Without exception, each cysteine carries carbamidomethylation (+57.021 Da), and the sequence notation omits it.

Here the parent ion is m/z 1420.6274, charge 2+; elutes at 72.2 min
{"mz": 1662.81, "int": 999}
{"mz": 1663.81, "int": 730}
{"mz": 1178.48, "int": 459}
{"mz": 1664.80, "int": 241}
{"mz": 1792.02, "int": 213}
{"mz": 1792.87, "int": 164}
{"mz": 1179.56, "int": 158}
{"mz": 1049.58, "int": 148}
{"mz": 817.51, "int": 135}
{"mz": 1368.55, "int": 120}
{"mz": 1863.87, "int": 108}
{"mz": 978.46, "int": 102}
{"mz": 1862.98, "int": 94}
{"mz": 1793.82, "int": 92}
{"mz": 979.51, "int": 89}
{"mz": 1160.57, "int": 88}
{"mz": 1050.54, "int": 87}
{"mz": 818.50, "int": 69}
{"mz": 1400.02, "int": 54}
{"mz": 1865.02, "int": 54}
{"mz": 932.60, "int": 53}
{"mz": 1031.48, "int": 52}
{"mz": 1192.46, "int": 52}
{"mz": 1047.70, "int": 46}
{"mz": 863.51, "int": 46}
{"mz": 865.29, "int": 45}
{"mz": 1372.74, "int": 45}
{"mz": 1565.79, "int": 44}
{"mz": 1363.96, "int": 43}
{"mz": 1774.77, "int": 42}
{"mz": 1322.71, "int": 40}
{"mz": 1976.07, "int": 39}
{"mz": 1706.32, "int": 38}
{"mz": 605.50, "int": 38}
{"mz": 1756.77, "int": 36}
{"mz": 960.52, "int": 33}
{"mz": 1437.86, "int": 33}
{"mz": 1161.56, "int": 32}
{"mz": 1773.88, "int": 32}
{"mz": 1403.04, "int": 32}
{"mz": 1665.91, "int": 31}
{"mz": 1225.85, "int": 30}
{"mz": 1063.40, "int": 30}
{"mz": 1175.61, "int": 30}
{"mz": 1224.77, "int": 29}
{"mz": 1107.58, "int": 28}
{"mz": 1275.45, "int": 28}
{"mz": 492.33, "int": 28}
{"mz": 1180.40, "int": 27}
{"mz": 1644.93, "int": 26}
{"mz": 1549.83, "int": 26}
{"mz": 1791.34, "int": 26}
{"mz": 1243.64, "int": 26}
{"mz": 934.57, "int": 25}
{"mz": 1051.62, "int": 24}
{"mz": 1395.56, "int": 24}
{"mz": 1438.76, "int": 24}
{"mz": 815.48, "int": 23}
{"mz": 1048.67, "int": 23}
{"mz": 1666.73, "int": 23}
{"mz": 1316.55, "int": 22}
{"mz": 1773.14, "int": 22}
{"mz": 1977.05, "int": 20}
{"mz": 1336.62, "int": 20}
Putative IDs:
#1 DAAAEYDELAEPQDFQDDPDIVAFR 0.99
Mods: none | Calculated mass: 2839.2461 Da | Mass error: -2.0 ppm | Share of listed intensity explained: 74% | Bond coverage: 13 of 24 | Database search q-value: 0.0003
Peak annotations:
{"mz": 1662.81, "int": 999} y14
{"mz": 1663.81, "int": 730} y14 isotope
{"mz": 1178.48, "int": 459} b11
{"mz": 1664.80, "int": 241} none
{"mz": 1792.02, "int": 213} y15
{"mz": 1792.87, "int": 164} y15 isotope
{"mz": 1179.56, "int": 158} b11 isotope
{"mz": 1049.58, "int": 148} b10
{"mz": 817.51, "int": 135} y7
{"mz": 1368.55, "int": 120} none
{"mz": 1863.87, "int": 108} y16 isotope
{"mz": 978.46, "int": 102} b9
{"mz": 1862.98, "int": 94} y16
{"mz": 1793.82, "int": 92} none
{"mz": 979.51, "int": 89} none
{"mz": 1160.57, "int": 88} b11-18
{"mz": 1050.54, "int": 87} b10 isotope
{"mz": 818.50, "int": 69} y7 isotope
{"mz": 1400.02, "int": 54} none
{"mz": 1865.02, "int": 54} none
{"mz": 932.60, "int": 53} y8
{"mz": 1031.48, "int": 52} b10-18
{"mz": 1192.46, "int": 52} none
{"mz": 1047.70, "int": 46} y9
{"mz": 863.51, "int": 46} none
{"mz": 865.29, "int": 45} b8
{"mz": 1372.74, "int": 45} none
{"mz": 1565.79, "int": 44} y13
{"mz": 1363.96, "int": 43} none
{"mz": 1774.77, "int": 42} none
{"mz": 1322.71, "int": 40} y11
{"mz": 1976.07, "int": 39} y17
{"mz": 1706.32, "int": 38} none
{"mz": 605.50, "int": 38} y5
{"mz": 1756.77, "int": 36} none
{"mz": 960.52, "int": 33} b9-18
{"mz": 1437.86, "int": 33} y12
{"mz": 1161.56, "int": 32} none
{"mz": 1773.88, "int": 32} y15-18
{"mz": 1403.04, "int": 32} none
{"mz": 1665.91, "int": 31} none
{"mz": 1225.85, "int": 30} none
{"mz": 1063.40, "int": 30} none
{"mz": 1175.61, "int": 30} y10
{"mz": 1224.77, "int": 29} none
{"mz": 1107.58, "int": 28} none
{"mz": 1275.45, "int": 28} none
{"mz": 492.33, "int": 28} y4
{"mz": 1180.40, "int": 27} none
{"mz": 1644.93, "int": 26} y14-18
{"mz": 1549.83, "int": 26} none
{"mz": 1791.34, "int": 26} none
{"mz": 1243.64, "int": 26} none
{"mz": 934.57, "int": 25} none
{"mz": 1051.62, "int": 24} none
{"mz": 1395.56, "int": 24} none
{"mz": 1438.76, "int": 24} y12 isotope
{"mz": 815.48, "int": 23} none
{"mz": 1048.67, "int": 23} y9 isotope
{"mz": 1666.73, "int": 23} none
{"mz": 1316.55, "int": 22} none
{"mz": 1773.14, "int": 22} none
{"mz": 1977.05, "int": 20} y17 isotope
{"mz": 1336.62, "int": 20} none

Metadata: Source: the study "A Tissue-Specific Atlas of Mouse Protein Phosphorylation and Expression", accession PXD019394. Organism of origin: Mus musculus. Conditions of this sample: run type: fraction series; material: brain; extract: whole proteome, in-gel tryptic digest; fraction: 7. The proteins were cleaved with trypsin. Spectra were acquired by CID fragmentation; the instrument was LTQ Orbitrap. The fragment scans are low resolution (about ±0.5 m/z).